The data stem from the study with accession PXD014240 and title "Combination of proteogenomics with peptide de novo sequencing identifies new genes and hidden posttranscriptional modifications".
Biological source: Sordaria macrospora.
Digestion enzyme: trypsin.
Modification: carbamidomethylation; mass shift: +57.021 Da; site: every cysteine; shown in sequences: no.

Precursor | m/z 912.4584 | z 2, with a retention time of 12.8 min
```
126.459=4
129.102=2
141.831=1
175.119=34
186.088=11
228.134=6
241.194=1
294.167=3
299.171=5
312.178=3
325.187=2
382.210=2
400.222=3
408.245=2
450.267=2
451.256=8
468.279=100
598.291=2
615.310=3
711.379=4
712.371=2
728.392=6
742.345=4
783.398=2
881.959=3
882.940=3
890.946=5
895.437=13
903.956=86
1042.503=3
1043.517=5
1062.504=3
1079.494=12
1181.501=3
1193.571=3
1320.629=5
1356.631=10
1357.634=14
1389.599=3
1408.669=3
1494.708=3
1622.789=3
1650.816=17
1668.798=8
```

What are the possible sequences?
ANLTSQLGQEQADHRR [99%]

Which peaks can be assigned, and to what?
y(1) 175.119 | b(2) 186.088 | internal NL 228.134 | internal HR 294.167 | b(3) 299.171 | b(4)-H2O 382.210 | b(4) 400.222 | y(3)-H2O 450.267 | y(3)-NH3 451.256 | y(3) 468.279 | b(6) 615.310 | b(7) 728.392 | y(9)-NH3 1079.494 | y(11)-NH3 1320.629 | b(13) 1356.631 | b(13) isotope 1357.634

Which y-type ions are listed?
y1 and y3.